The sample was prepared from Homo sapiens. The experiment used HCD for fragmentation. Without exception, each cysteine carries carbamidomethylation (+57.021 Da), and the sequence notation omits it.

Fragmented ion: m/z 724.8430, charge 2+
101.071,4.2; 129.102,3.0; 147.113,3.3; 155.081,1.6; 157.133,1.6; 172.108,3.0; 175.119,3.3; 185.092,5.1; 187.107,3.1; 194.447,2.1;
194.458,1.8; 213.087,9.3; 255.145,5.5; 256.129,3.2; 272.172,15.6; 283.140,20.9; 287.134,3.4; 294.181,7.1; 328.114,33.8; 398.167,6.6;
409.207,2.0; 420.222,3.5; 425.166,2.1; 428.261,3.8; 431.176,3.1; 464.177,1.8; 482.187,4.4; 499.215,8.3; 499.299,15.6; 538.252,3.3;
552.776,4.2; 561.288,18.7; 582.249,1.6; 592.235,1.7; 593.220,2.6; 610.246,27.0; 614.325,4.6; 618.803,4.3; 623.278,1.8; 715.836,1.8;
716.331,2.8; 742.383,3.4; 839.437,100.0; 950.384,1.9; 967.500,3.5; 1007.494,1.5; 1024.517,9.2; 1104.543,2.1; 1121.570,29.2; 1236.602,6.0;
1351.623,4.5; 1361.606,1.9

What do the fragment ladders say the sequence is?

Precursor m/z 724.8430 at 2+ works out to 1447.671 Da neutral mass.

The y ladder begins at 19.018 (water plus a proton) and is read from the C-terminus:
y1 175.119: +156.101 = R
y2 272.172: +97.053 = P
y 428.261: +156.089 = a mass that would fit R, or G + V
y 499.299: +71.038 = A
y 614.325: +115.026 = D
y 742.383: +128.058 = Q
y 839.437: +97.054 = P
y 967.500: +128.063 = Q
y 1024.517: +57.017 = G
y 1121.570: +97.053 = P
y 1236.602: +115.032 = D
y 1351.623: +115.021 = D
From the final y ion to the whole peptide (MH+): 97.06 = P

b ions, from the N-terminus, starting at a proton (1.007):
b2 213.087: +212.080 = a mass that would fit D + P
b3 328.114: +115.027 = D
b4 425.166: +97.052 = P
b5 482.187: +57.021 = G
b6 610.246: +128.059 = Q
b 950.384: +340.138 = a gap (residues unknown)

Putting the steps together: PDDPGQPQDA<gap 156.089>PR. This is not a full sequence.

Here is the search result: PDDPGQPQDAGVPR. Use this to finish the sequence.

GV accounts for the 156.089 gap (calc. 156.090).
Total: 1447.669 Da calculated, 1447.671 Da from the precursor.

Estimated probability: 99%
Annotated peaks: {"101.071": "immonium Q", "155.081": "internal PG", "175.119": "y1", "185.092": "a2", "213.087": "b2", "255.145": "y2-NH3", "272.172": "y2", "283.140": "internal PGQ", "328.114": "b3", "398.167": "internal DPGQ", "420.222": "y8++", "425.166": "b4", "428.261": "y4", "464.177": "b5-H2O", "482.187": "b5", "499.299": "y5", "552.776": "y11-NH3++", "561.288": "y11++", "582.249": "a6", "592.235": "b6-H2O", "593.220": "b6-NH3", "610.246": "b6", "614.325": "y6", "618.803": "y12++", "623.278": "internal PGQPQD", "715.836": "precursor-H2O++", "716.331": "precursor-NH3++", "742.383": "y7", "839.437": "y8", "950.384": "b9", "967.500": "y9", "1007.494": "y10-NH3", "1024.517": "y10", "1104.543": "y11-NH3", "1121.570": "y11", "1236.602": "y12", "1351.623": "y13"}